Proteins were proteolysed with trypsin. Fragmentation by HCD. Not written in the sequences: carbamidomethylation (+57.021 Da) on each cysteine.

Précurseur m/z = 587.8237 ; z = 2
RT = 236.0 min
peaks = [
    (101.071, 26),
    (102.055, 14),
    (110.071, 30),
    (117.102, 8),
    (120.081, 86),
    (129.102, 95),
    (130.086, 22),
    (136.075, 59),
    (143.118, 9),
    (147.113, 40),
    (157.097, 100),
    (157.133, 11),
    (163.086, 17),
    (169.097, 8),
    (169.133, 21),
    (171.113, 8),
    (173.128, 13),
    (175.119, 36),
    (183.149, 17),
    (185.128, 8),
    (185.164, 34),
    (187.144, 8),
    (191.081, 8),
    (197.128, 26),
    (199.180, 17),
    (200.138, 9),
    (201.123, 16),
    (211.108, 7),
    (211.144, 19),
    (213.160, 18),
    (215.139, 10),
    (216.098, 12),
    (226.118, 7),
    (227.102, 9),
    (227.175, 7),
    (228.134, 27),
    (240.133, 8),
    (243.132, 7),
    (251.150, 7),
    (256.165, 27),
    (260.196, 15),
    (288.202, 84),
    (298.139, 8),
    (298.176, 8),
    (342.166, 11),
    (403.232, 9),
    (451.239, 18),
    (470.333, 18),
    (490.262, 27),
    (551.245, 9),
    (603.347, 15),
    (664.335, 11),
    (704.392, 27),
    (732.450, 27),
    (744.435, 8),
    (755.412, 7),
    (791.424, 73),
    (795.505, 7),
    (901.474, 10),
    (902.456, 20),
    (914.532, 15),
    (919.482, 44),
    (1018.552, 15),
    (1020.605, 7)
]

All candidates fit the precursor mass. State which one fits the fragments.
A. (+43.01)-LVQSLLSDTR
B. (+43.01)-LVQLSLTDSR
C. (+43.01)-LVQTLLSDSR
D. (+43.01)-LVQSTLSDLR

Answer: D

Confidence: confident, 99%
Identified fragments: 101.071 = imm Q, 129.102 = a1, 157.097 = b1, 173.128 = internal LS-CO, 175.119 = y1, 187.144 = internal TL-CO, 197.128 = internal TL-H2O, 200.138 = internal VQ-CO, 201.123 = internal LS, 215.139 = internal TL, 216.098 = internal QS, 228.134 = internal VQ, 256.165 = b2, 288.202 = y2, 403.232 = y3, 451.239 = y8-H2O 2+, 490.262 = y4, 603.347 = y5, 704.392 = y6, 791.424 = y7, 901.474 = y8-H2O, 902.456 = y8-NH3, 919.482 = y8, 1018.552 = y9